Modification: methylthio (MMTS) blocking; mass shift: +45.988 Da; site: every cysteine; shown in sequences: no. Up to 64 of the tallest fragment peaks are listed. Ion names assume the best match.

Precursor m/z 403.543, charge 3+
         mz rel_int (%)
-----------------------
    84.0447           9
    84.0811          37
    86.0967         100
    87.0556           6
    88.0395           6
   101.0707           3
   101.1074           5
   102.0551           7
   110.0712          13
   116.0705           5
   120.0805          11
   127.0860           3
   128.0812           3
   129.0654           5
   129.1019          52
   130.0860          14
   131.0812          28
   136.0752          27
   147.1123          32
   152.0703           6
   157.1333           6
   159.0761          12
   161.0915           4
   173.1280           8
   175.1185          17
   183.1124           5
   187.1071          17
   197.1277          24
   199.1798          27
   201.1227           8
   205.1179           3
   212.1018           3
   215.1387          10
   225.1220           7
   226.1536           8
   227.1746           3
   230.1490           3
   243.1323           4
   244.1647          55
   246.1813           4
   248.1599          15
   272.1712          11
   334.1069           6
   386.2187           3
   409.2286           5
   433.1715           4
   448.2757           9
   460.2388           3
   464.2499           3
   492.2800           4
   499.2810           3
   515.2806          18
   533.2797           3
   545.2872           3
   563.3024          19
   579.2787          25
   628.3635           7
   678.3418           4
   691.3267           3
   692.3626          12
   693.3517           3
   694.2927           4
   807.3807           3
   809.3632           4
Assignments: 147.1123: y(1) | 244.1647: y(2) | 460.2388: y(4) | 809.3632: y(7) | 159.0761: b(2) | 515.2806: b(5) | 678.3418: b(6) | 129.1019: y(1)-H2O | 130.0860: y(1)-NH3 | 226.1536: y(2)-H2O | 131.0812: a(2) | 84.0811: imm. K-NH3 | 86.0967: imm. L/I | 88.0395: imm. D | 101.1074: imm. K | 136.0752: imm. Y
Proposed peptides: {"SAIKDYATDPK": "99%"}
Elemental formula: C53H85N13O19; Matched intensity: 52%; Bond coverage: 7 of 10; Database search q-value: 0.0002; Protein: DNA replication licensing factor MCM4 (MCM4, P30665); Residues: 831-841

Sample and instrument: Species of origin: Saccharomyces cerevisiae. Recorded for this sample: material: whole cell lysate, affinity pulldown eluate; medium: YPD; time: mid-exponential phase. Protease: trypsin. Spectrometer: Q Exactive.